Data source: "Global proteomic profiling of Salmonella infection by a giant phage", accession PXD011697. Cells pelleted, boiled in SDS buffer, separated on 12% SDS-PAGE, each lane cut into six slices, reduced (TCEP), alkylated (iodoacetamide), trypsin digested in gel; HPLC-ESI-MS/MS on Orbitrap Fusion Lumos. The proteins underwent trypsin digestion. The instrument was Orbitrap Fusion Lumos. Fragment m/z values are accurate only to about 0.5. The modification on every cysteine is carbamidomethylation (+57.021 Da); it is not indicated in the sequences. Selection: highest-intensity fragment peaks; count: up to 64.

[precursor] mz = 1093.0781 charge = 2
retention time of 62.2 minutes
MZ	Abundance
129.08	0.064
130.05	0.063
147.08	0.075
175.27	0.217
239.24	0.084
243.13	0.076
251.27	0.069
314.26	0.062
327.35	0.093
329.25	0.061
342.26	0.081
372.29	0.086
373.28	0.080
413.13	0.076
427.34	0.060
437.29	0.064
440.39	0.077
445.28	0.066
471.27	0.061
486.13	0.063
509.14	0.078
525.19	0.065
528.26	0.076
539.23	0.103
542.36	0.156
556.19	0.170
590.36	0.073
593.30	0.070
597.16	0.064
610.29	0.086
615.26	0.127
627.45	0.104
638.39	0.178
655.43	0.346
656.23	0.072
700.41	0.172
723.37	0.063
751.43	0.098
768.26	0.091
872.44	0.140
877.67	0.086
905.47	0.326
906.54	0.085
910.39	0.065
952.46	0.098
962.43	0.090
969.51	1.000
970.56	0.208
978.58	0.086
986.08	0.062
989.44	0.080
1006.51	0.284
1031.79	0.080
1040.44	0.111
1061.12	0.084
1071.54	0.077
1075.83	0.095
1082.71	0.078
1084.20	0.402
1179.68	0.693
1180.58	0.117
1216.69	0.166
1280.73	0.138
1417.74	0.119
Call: IAEQNVIHTPLPPGQQWTR
Match confidence: very high
Mods: none
Molecular formula: C98H153N29O28
Monoisotopic mass: 2184.1440 Da
Share of listed intensity explained: 67%
Bonds covered: 11 of 18
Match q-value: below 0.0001
Observed mass: 2184.142 Da
Fragment assignments:
mz,ion
175.27,y1
314.26,b3
445.28,y3-NH3
528.26,a5
539.23,b5-NH3
556.19,b5
590.36,y4
627.45,a6
638.39,b6-NH3
655.43,b6
700.41,y5-H2O or y12-H2O(2+)
751.43,b7-NH3
872.44,y7
905.47,b8
906.54,b8 13C
952.46,y8-NH3
969.51,y8
970.56,y8 13C
978.58,a9
989.44,b9-NH3
1006.51,b9
1082.71,y9
1084.20,p-H2O(2+)
1179.68,y10
1180.58,y10 13C
1216.69,b11
1280.73,y11
1417.74,y12